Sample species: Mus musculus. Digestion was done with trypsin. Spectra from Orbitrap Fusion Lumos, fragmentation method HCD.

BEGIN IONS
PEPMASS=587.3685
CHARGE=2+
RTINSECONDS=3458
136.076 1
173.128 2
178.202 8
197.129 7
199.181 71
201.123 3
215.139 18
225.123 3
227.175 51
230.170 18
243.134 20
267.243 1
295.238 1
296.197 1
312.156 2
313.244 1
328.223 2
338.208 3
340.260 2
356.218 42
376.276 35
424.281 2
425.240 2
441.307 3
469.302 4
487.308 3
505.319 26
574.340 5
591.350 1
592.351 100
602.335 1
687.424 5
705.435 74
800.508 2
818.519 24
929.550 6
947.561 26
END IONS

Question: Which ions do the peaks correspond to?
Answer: 592.351 = y3, 705.435 = y4, 199.181 = a2, 227.175 = b2, 356.218 = b3, 376.276 = y1, 947.561 = y6, 505.319 = y2, 818.519 = y5, 243.134 = internal IE, 215.139 = internal IE-28, 230.170 = cleaved tag, 929.550 = y6-18, 687.424 = y4-18, 574.340 = y3-18, 469.302 = b4, 338.208 = b3-18, 487.308 = y2-18, 225.123 = internal IE-18, 441.307 = a4, 201.123 = internal LS, 328.223 = a3, 173.128 = internal LS-28, 800.508 = y5-18

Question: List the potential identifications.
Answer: LIEILSEK[TMT6plex]
Reliability: high

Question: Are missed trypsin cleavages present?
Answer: None were missed.